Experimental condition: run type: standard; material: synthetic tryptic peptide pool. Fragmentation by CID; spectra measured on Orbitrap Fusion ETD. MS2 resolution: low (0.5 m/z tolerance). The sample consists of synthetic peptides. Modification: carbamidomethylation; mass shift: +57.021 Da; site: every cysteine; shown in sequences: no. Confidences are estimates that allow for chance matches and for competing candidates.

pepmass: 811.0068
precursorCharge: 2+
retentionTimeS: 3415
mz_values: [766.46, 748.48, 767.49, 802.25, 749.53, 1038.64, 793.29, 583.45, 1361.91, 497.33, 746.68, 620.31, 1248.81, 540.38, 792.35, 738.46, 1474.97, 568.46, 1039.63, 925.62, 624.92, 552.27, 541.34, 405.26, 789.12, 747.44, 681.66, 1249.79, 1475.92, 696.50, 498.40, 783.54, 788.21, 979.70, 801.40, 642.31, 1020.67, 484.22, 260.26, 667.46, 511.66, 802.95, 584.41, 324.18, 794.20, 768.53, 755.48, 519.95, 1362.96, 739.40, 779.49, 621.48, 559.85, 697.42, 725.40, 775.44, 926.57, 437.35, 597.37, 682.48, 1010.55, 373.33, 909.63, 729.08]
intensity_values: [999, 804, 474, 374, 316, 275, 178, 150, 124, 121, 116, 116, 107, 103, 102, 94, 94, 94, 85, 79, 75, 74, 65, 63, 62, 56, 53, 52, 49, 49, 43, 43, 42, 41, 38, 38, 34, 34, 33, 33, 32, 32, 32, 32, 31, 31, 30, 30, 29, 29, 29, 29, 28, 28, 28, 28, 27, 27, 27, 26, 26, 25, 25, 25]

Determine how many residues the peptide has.
It has 14 residues.

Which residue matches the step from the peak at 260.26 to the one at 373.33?
Taking the difference yields 113.07, in agreement with leucine or isoleucine (L/I), residue mass 113.08.

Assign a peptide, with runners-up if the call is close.
ERLNELGLLPLLLK (0.99)

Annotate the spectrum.
y(2)	260.26
y(3)	373.33
y(5)	583.45
y(6)	696.50
y(9)	979.70
y(13)^2	746.68
b(5)	642.31
b(6)	755.48
b(8)	925.62
b(9)	1038.64
b(10)^2	568.46
b(11)	1248.81
b(12)	1361.91
b(13)	1474.97
b(6)-NH3	738.46
b(9)-H2O	1020.67
precursor-H2O^2	802.25
y(5) 13C	584.41
y(6) 13C	697.42
b(6)-NH3 13C	739.40
b(8) 13C	926.57
b(9) 13C	1039.63
b(11) 13C	1249.79
b(12) 13C	1362.96
b(13) 13C	1475.92

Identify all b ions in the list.
b5, b6, b8, b9, b10, b11, b12 and b13.

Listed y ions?
y2, y3, y5, y6, y9 and y13.

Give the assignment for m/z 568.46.
Ion: b(10)^2. m/z: 568.46. Corresponds to the first 10 residues (ERLNELGLLP), charge 2+.